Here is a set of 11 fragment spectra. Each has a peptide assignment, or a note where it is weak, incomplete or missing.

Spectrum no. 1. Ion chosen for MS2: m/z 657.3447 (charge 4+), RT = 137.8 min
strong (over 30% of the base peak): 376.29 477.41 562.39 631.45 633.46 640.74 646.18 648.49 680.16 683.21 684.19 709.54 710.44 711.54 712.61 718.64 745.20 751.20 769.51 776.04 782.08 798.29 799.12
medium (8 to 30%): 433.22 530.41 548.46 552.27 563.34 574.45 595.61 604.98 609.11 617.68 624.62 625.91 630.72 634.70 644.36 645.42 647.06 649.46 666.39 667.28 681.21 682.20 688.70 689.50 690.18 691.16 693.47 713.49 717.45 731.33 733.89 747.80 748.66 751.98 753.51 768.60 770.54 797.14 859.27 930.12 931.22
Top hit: no peptide assigned

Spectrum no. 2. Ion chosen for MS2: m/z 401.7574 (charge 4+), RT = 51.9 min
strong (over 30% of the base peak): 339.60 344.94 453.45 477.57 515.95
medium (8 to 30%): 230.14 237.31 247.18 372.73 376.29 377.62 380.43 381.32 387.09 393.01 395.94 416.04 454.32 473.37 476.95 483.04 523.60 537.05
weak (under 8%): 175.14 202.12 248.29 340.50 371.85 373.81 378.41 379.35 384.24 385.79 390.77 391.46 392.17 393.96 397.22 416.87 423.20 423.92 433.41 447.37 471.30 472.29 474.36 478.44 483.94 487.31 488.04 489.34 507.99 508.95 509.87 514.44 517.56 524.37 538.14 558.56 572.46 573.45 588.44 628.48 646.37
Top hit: no peptide assigned

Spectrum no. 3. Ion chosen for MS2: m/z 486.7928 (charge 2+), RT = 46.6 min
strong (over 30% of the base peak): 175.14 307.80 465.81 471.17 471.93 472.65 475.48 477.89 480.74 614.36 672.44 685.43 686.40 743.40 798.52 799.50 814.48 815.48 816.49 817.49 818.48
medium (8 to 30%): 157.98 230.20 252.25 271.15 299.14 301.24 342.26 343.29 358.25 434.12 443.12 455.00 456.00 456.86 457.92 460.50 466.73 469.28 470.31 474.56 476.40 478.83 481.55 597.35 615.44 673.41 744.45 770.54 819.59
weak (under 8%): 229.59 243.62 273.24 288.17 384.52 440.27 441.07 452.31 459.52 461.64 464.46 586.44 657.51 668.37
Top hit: [+229.1629]-AGQQALR - 65%
Peak annotations: 175.14: y(1) | 273.24: a(1) | 288.17: y(2) | 301.24: b(1) | 342.26: y(3)-NH3 | 358.25: b(2) | 469.28: b(3)-NH3 | 477.89: p-H2O++ | 586.44: a(4) | 597.35: b(4)-NH3 or y(5)-H2O | 614.36: b(4) | 615.44: y(5) | 657.51: a(5) | 668.37: b(5)-NH3 | 672.44: y(6) | 673.41: y(6) M+1 | 685.43: b(5) | 686.40: b(5) M+1 | 770.54: a(6) | 798.52: b(6) | 799.50: b(6) M+1

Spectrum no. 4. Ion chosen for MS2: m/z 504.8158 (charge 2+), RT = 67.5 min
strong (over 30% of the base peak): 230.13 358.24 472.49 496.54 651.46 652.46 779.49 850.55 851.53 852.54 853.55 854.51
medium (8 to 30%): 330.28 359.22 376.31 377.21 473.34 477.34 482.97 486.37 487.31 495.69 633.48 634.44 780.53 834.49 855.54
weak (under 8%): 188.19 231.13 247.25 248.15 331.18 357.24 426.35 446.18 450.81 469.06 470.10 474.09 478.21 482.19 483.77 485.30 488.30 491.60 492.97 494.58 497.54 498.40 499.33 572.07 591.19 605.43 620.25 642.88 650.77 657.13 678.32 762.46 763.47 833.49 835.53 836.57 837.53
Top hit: none found

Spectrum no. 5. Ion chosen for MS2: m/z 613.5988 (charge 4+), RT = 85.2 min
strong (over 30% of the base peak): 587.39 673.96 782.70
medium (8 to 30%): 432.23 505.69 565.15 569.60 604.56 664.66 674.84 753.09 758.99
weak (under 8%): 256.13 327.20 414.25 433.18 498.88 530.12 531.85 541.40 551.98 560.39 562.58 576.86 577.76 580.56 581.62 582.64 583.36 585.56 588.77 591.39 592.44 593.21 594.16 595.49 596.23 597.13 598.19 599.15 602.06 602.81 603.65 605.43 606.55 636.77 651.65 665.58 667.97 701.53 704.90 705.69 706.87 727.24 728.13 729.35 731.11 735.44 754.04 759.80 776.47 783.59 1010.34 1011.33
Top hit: unknown

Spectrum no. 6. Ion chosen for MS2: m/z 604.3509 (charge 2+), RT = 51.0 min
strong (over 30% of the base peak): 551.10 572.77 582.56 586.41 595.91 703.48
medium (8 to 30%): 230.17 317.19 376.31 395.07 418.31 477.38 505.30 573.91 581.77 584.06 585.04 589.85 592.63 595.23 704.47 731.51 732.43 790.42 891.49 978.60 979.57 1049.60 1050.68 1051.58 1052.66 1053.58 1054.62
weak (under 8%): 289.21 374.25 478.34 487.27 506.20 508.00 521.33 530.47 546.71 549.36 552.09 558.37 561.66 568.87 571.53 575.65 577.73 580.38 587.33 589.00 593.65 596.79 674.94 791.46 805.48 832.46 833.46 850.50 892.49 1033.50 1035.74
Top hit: [+229.1629]-STSPETK[+229.1629] - 65%
Peak annotations: 289.21: a(1) | 317.19: b(1) | 376.31: y(1) | 418.31: b(2) | 477.38: y(2) | 478.34: y(2) M+1 | 487.27: b(3)-H2O | 505.30: b(3) | 506.20: b(3) M+1 | 595.23: p-H2O++ | 703.48: y(4) | 704.47: y(4) M+1 | 731.51: b(5) | 732.43: b(5) M+1 | 790.42: y(5) | 791.46: y(5) M+1 | 832.46: b(6) | 891.49: y(6) | 892.49: y(6) M+1

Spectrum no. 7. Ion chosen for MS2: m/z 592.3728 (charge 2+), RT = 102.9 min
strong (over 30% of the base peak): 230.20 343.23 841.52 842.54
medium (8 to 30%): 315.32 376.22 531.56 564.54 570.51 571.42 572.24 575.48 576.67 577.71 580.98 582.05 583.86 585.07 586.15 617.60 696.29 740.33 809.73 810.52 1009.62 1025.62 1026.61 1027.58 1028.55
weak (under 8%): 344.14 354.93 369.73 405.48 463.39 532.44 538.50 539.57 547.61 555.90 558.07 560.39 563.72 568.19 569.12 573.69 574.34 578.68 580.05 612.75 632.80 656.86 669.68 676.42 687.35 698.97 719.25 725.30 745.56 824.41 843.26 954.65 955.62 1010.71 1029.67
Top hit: unassigned

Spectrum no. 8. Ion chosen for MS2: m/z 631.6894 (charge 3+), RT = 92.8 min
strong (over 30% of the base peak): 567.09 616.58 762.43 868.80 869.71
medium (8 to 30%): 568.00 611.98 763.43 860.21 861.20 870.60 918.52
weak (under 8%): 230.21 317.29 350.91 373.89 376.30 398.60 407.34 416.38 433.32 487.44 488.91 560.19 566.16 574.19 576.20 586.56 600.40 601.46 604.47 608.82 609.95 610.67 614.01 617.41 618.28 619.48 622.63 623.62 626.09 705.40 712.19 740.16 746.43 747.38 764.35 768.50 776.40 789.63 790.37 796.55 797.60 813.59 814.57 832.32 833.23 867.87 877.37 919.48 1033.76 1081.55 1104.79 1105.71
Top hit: unknown

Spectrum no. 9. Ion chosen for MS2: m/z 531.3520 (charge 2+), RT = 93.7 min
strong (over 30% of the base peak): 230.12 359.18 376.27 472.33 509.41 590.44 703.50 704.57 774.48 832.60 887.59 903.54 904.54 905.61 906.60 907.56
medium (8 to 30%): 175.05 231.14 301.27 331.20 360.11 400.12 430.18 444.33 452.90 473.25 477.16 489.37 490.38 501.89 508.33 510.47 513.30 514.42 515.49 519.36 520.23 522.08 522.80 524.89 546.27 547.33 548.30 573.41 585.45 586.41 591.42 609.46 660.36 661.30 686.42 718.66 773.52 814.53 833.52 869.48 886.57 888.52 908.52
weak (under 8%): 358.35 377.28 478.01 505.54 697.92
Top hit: none found

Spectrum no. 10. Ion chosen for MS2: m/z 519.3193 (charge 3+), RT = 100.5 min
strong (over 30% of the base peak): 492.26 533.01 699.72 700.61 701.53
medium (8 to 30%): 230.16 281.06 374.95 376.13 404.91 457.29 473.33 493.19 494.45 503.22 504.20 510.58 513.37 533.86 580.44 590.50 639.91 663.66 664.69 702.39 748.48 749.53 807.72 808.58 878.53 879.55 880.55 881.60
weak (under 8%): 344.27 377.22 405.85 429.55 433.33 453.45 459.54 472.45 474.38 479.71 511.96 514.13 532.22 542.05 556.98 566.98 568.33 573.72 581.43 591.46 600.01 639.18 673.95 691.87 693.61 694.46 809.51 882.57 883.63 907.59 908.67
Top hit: no reliable match

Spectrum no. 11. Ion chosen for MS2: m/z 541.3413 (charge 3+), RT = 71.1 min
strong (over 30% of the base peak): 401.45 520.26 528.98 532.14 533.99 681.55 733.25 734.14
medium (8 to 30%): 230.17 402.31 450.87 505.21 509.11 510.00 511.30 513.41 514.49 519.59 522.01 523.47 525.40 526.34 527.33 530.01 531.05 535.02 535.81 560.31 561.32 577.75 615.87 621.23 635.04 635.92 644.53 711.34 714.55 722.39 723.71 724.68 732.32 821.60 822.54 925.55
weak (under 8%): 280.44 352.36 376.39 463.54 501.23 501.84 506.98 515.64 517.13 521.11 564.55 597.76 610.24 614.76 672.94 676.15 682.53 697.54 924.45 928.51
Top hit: [+229.1629]-SDAVLSK[+229.1629]SK[+229.1629] - 25%
Peak annotations: 376.39: y(1) | 401.45: b(6)++ | 501.84: y(5)-H2O++ | 511.30: y(5)++ | 560.31: y(6)++

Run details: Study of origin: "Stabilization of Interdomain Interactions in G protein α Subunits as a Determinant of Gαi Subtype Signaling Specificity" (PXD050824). Organism of origin: Homo sapiens. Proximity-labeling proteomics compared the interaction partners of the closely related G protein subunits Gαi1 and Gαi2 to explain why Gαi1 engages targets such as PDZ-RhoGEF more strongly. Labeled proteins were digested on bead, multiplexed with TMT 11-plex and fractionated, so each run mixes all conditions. Enzyme: trypsin. Precursors were fragmented using CID; instrument: Orbitrap Fusion. Expect fragment mass errors of up to 0.5 m/z.